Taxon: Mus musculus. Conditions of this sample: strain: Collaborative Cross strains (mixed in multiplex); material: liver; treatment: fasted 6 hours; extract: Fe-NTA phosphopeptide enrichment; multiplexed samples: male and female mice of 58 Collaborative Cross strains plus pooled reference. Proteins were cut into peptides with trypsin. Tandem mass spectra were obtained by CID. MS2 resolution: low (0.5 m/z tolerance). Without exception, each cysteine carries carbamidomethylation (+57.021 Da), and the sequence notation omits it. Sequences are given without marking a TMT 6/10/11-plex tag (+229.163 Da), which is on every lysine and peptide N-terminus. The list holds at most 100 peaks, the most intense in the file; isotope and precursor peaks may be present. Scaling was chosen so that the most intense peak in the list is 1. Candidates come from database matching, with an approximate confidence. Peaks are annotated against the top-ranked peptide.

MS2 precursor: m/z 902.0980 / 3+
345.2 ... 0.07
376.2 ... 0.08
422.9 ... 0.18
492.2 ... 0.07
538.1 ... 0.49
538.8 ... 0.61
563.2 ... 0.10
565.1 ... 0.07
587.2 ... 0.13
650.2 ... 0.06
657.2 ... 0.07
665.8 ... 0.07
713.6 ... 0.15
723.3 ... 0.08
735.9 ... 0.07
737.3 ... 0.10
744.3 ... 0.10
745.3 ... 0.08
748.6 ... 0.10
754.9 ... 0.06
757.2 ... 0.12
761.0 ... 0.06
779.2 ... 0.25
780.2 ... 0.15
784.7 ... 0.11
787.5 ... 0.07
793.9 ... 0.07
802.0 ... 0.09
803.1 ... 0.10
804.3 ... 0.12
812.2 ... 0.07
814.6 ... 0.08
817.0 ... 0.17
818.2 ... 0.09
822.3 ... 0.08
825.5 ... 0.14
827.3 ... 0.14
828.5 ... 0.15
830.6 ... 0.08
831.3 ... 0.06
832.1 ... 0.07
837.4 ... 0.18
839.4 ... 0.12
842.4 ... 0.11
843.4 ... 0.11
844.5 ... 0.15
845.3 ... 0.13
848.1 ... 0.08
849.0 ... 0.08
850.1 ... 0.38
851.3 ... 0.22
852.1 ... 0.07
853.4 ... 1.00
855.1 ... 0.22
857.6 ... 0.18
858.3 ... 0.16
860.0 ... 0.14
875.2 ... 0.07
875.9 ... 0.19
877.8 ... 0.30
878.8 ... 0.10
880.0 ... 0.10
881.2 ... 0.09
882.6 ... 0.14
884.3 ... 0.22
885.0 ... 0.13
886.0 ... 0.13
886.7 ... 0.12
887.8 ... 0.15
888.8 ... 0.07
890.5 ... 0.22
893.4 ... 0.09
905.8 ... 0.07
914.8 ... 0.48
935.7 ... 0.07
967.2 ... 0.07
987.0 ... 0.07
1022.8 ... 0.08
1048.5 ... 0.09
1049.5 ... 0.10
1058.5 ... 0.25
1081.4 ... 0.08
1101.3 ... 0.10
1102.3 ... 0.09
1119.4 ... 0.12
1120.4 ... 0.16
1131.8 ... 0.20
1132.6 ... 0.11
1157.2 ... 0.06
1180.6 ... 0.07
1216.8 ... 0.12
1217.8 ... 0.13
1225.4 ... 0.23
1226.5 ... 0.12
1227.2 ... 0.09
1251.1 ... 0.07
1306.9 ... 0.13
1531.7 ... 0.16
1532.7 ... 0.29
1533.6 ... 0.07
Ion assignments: y4 = 565.1 | y21²⁺ = 1180.6 | y21³⁺ = 787.5 | b1 = 345.2 | b2 = 492.2 | b3 = 563.2 | b4 = 650.2 | b5 = 779.2 | b6 = 850.1 | b8 = 1048.5 | b9 = 1119.4 | b13 = 1531.7 | b14²⁺ = 802.0 | b17²⁺ = 987.0 | y6-H2O = 827.3 | y9-H3PO4²⁺ = 538.1 | y12-H2O²⁺ = 735.9 | y15-H3PO4²⁺ = 830.6 | y17-H3PO4²⁺ = 914.8 | b9-H2O = 1101.3 | a6 = 822.3 | b5+i = 780.2
Putative IDs: {"DFASEAPTAPLSDACPLS[Phospho]PHRR": "firm"}
Mass error: +1.6 ppm
Bond coverage: 12 of 21
Measured neutral mass: 2703.272 Da